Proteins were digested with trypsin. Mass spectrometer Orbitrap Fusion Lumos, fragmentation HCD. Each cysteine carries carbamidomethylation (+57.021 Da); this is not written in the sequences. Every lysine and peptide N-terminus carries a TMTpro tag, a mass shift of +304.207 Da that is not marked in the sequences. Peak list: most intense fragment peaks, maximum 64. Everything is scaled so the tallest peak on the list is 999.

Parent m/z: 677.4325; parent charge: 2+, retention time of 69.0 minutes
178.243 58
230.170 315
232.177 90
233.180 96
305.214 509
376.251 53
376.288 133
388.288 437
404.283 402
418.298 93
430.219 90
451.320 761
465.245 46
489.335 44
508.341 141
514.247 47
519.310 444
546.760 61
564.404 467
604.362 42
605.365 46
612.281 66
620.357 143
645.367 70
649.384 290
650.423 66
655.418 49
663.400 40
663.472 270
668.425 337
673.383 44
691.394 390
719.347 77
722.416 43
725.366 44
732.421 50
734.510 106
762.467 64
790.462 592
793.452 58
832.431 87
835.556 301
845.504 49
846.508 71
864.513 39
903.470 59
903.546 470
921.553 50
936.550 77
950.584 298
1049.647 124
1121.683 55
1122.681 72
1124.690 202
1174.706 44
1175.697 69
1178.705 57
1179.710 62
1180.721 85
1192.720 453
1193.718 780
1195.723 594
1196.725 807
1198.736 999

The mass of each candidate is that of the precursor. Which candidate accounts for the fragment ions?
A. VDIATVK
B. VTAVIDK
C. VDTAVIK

Answer: C
The counts of b and y ions that match are 6 for A, 4 for B and 12 for C.

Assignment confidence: confident, 99%
Ions assigned: 451.320 y1, 790.462 b5, 305.214 intact tag, 903.546 b6, 564.404 y2, 519.310 b2, 404.283 b1, 691.394 b4, 668.425 precursor-H2O^2+, 835.556 y5, 950.584 y6, 663.472 y3, 620.357 b3, 376.288 a1, 734.510 y4, 762.467 a5, 673.383 b4-H2O, 663.400 a4